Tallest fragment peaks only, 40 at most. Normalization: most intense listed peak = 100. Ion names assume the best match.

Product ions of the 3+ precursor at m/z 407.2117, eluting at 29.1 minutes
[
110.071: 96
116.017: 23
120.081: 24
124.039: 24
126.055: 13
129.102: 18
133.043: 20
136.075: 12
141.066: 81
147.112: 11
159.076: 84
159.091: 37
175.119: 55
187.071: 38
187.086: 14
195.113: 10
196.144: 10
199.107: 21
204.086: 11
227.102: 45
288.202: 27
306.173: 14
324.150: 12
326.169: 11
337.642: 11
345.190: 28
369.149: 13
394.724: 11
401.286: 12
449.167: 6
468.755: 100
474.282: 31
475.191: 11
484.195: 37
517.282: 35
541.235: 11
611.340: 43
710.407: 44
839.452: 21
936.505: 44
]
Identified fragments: immonium H 110.071; a2 159.076; immonium W 159.091; y1 175.119; b2 187.071; internal PP 195.113; internal EP-CO 199.107; internal EP 227.102; y2 288.202; y4++ 306.173; internal PEV 326.169; y8+++ 345.190; y7++ 468.755; y3 474.282; y8++ 517.282; y4 611.340; y5 710.407; y6 839.452; y7 936.505
First choice: GEPPEVHWLR (very high)
Mods: none; Matched intensity: 67%; Species: Homo sapiens; Order not shown by the fragments: G1-E2

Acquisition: Derived from Homo sapiens. Conditions of this sample: material: urine; clinical group: healthy; extract: protein fraction (ultrafiltration retentate, digested); fraction: fraction 7-9; method: LC-MS/MS, Q Exactive. Fragmentation type: HCD.